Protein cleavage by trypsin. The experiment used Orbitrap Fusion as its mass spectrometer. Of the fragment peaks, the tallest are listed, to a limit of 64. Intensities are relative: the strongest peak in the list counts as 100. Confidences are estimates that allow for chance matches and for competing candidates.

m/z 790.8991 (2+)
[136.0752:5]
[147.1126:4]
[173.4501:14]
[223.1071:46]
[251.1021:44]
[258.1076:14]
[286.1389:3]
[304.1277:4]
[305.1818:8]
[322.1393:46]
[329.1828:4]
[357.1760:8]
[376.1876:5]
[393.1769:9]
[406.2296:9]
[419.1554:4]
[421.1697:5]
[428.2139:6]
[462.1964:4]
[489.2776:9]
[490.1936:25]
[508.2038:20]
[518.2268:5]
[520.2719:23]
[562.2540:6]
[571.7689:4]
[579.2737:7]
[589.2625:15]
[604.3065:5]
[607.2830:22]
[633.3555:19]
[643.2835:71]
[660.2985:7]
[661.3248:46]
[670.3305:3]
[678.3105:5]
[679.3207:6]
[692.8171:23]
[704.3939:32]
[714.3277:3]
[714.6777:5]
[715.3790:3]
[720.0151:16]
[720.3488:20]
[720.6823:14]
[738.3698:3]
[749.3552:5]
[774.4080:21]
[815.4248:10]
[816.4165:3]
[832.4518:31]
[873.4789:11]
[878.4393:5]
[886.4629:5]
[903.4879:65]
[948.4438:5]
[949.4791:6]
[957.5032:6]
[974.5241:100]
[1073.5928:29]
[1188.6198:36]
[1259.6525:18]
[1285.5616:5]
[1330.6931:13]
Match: SYAADVAAQALNTSAK
Estimated probability: 99%
PTMs: none; Monoisotopic mass: 1579.7842 Da; Precursor mass error: -0.3 ppm; Share of listed intensity explained: 65%; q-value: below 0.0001; Source protein: Elongation factor Ts (tsf, C0D9G5); Residues: 93-108; Organism: [Clostridium] asparagiforme; Order taken from the database: S1-Y2, S14-A15
Annotation:
y10 974.5241
y9 903.4879
b3 322.1393
a2 223.1071
b2 251.1021
y12 1188.6198
y7 704.3939
y8 832.4518
y11 1073.5928
b5-H2O 490.1936
y5 520.2719
b5 508.2038
y6 633.3555
y13 1259.6525
b6-H2O 589.2625
int AAD 258.1076
y14 1330.6931
y8-NH3 815.4248
b4 393.1769
y4 406.2296
y3 305.1818
int AADV 357.1760
b7-H2O 660.2985
y10-NH3 957.5032
b7 678.3105
Imm-Y 136.0752
int YAAD 421.1697
b10 948.4438
y9-NH3 886.4629
int LNT 329.1828
b3-H2O 304.1277
y1 147.1126
y15-H2O^2 738.3698
int ADV 286.1389